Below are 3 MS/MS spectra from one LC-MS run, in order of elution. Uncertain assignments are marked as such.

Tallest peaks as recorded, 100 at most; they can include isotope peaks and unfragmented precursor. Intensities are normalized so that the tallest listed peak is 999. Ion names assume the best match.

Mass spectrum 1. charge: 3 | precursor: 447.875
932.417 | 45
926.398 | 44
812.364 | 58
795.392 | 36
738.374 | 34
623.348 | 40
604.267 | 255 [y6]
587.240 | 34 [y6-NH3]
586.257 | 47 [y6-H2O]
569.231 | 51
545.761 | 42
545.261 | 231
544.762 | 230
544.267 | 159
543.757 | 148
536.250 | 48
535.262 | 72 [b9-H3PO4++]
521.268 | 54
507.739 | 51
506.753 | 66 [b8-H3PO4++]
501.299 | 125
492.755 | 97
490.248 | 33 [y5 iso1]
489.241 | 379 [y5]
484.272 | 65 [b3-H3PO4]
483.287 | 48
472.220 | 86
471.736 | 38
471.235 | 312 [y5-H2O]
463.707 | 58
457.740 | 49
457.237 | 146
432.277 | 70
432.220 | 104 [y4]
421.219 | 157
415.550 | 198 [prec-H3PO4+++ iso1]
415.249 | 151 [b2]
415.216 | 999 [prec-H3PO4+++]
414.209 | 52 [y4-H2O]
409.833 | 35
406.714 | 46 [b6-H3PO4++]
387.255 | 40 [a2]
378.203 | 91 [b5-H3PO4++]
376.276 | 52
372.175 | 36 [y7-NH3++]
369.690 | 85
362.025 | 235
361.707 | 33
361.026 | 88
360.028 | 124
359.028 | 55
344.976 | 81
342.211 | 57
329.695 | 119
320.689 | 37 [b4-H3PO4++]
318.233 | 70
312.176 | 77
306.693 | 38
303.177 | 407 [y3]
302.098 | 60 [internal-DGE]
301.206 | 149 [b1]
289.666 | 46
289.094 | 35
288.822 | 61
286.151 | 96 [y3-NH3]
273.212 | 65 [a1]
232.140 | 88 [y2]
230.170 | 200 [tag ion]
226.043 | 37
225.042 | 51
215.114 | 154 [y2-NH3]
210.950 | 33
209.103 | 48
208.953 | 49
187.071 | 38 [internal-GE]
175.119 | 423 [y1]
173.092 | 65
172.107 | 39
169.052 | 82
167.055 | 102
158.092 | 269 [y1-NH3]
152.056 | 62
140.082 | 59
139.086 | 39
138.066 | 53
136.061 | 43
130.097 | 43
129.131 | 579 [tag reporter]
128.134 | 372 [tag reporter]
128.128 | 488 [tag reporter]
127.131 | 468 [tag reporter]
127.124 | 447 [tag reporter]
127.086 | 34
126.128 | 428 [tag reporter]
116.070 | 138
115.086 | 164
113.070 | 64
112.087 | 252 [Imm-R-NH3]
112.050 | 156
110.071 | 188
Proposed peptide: [TMT6plex]-ANS[Phospho]RDGEAGR - 0.99
Formula: C46[13C]4H86N18[15N]O22P
Bond coverage: 8 of 9
Protein match: Rho guanine nucleotide exchange factor 2 (ARHGEF2, Q92974)

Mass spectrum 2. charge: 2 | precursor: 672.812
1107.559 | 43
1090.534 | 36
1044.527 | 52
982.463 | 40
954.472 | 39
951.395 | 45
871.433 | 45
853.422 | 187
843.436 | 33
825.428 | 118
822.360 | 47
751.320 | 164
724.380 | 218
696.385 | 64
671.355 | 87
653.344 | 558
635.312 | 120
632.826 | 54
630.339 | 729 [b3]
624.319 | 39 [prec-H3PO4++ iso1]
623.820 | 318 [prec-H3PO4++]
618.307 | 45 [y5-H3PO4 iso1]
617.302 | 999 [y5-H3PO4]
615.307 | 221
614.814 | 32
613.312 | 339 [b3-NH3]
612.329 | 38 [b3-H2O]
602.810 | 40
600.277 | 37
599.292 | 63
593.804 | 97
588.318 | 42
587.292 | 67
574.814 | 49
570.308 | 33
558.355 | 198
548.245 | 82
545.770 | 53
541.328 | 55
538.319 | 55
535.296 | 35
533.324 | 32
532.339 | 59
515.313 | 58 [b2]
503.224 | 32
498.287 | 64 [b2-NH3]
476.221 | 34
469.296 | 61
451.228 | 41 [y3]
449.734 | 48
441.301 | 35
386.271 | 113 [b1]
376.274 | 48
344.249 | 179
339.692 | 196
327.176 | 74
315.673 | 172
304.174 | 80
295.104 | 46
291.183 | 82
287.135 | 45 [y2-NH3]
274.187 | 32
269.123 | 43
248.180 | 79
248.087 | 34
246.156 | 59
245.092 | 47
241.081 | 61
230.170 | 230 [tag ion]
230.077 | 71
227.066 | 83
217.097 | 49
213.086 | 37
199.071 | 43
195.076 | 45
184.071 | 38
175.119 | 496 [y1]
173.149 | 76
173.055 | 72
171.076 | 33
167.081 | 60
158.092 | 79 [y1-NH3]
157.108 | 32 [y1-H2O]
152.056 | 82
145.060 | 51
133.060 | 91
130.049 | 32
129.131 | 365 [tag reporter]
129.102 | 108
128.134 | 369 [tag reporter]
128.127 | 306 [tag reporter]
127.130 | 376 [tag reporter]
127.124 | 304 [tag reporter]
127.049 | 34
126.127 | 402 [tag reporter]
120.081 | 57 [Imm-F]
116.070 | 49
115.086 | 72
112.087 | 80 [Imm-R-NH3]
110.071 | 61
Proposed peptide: [TMT6plex]-REDPS[Phospho]FER - 0.95
Formula: C51[13C]4H87N15[15N]O21P
Bond coverage: 5 of 7
Protein match: SAFB-like transcription modulator (SLTM, Q9NWH9)

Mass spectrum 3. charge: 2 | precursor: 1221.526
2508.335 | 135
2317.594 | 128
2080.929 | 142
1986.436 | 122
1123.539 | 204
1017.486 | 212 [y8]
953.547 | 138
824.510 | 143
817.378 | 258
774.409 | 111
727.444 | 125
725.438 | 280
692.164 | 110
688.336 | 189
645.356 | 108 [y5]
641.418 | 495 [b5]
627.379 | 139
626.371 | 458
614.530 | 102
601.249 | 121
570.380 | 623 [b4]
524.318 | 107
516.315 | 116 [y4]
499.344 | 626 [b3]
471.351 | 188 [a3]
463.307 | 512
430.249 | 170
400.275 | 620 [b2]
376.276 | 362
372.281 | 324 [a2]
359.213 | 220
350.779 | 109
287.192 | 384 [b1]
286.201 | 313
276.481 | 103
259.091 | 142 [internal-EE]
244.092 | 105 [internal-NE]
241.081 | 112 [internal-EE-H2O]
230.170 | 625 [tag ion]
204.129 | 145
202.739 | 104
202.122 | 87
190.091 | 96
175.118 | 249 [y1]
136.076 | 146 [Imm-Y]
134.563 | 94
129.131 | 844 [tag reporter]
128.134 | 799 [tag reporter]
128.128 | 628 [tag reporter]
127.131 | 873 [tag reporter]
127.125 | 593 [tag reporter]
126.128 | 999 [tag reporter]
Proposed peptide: [TMT6plex]-GLVAAYS[Phospho]GDS[Phospho]DNEEELVER - 0.45; else [TMT6plex]-GLVAAY[Phospho]S[Phospho]GDSDNEEELVER - 0.30; else [TMT6plex]-GLVAAY[Phospho]SGDS[Phospho]DNEEELVER - 0.20
Protein match: RNA-binding protein 5 (RBM5, P52756)

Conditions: The sample derives from Homo sapiens. The sample: material: biliary tract cancer cells; strain: KKU-100; time: 15 min; extract: Fe(III)-IMAC phosphopeptide enrichment. Proteins were subjected to digestion with trypsin. Acquired on Q Exactive.